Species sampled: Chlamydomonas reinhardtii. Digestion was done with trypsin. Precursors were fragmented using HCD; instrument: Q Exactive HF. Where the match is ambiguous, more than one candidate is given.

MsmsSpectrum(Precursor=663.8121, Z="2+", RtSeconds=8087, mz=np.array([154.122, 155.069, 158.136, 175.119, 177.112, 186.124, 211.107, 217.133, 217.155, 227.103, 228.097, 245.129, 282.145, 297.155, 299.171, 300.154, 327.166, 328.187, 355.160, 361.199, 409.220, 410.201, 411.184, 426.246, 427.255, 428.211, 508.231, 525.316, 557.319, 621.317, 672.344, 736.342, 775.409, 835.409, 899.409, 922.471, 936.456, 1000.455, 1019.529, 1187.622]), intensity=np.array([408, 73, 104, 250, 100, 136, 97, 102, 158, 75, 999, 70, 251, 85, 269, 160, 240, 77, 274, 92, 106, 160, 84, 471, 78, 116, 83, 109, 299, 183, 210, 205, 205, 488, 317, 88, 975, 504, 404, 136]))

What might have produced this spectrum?
(+42.01)-ANVTYDIM(+15.99)WR (0.99)

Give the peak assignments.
[(175.119, "y1+"), (361.199, "y2+"), (508.231, "y3+"), (621.317, "y4+"), (736.342, "y5+"), (899.409, "y6+"), (1000.455, "y7+"), (228.097, "b2+"), (327.166, "b3+"), (428.211, "b4+"), (557.319, "y4-CH4SO+"), (672.344, "y5-CH4SO+"), (835.409, "y6-CH4SO+"), (936.456, "y7-CH4SO+"), (410.201, "b4-H2O+"), (411.184, "b4-NH3+"), (299.171, "a3+")]

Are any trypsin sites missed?
No missed sites.

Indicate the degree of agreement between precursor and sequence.
With a calculated m/z of 663.8110, the error comes to +1.7 ppm.